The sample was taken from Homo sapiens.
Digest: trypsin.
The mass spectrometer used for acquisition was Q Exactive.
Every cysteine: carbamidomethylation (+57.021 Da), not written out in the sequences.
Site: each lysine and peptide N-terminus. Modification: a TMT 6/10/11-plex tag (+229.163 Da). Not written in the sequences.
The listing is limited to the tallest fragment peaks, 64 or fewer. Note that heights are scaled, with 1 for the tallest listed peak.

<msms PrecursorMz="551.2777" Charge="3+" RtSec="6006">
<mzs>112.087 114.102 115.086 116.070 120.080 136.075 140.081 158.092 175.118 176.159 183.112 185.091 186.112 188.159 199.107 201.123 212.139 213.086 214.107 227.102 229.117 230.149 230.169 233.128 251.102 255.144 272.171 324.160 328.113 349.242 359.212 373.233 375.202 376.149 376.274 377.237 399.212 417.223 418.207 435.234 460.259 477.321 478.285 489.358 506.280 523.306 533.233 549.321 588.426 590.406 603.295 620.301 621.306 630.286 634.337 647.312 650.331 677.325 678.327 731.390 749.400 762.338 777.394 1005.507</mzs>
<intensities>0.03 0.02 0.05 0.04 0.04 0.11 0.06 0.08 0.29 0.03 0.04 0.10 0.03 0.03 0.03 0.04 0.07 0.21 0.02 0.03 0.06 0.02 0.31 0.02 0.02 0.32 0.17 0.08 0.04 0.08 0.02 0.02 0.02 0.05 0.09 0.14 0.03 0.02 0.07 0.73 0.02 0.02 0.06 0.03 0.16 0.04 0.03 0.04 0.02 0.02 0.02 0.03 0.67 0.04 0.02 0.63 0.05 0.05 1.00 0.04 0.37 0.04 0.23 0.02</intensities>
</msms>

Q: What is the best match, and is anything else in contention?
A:
1. FEDGVLDPDYPR (firm, 99%)

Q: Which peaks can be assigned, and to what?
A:
imm R-NH3 112.09
imm F 120.08
imm Y 136.08
y1-NH3 158.09
y1 175.12
int(DP-CO) 185.09
int(LD-CO) 201.12
int(DP) 213.09
int(LD) 229.12
tag ion 230.17
y2-NH3 255.14
y2 272.17
y5++ 324.16
int(DPD) 328.11
a1 349.24
int(PDY) 376.15
b1 377.24
y3-H2O 417.22
y3-NH3 418.21
y3 435.23
a2 478.29
b2 506.28
y4-NH3 533.23
b3-H2O 603.30
b3 621.31
y5-NH3 630.29
y5 647.31
a4 650.33
b4 678.33
a5 749.40
y6 762.34
b5 777.39
b7 1005.51